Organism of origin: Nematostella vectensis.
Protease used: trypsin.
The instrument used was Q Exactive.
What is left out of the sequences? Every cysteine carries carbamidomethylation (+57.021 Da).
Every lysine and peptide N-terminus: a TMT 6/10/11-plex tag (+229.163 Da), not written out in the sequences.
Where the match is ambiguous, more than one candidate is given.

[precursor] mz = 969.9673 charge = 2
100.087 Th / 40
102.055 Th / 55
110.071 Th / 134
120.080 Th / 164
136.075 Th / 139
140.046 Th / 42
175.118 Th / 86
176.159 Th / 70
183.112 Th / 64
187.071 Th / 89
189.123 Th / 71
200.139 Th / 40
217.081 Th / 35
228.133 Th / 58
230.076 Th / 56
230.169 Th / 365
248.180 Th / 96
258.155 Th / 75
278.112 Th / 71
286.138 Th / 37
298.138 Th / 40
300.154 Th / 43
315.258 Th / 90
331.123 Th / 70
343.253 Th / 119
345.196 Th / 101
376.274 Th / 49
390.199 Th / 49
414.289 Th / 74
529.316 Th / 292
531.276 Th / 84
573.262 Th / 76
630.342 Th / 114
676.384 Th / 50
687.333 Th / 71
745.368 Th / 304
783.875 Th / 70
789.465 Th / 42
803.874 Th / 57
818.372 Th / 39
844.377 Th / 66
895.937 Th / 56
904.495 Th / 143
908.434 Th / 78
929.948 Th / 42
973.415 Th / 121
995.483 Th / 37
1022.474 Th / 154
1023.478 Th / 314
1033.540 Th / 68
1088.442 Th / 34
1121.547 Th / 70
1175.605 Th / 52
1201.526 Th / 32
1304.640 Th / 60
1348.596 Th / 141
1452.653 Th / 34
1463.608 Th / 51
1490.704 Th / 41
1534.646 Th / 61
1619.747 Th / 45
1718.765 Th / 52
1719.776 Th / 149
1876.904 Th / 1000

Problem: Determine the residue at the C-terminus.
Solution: Alanine, A.

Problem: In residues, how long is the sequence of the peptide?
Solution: Length: 15 residues.

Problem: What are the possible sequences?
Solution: DWVDYNVTDNLGEVA
Match confidence: 0.99

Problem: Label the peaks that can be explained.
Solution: 102.06 E immonium, 136.08 Y immonium, 189.12 y2, 230.17 whole tag, 300.15 y3-H2O, 345.20 b1, 531.28 b2, 630.34 b3, 745.37 b4, 908.43 b5, 1022.47 b6, 1121.55 b7

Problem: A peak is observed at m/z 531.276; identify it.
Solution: Peak m/z 531.276 -> b2: the first 2 residues (DW), charge 1+.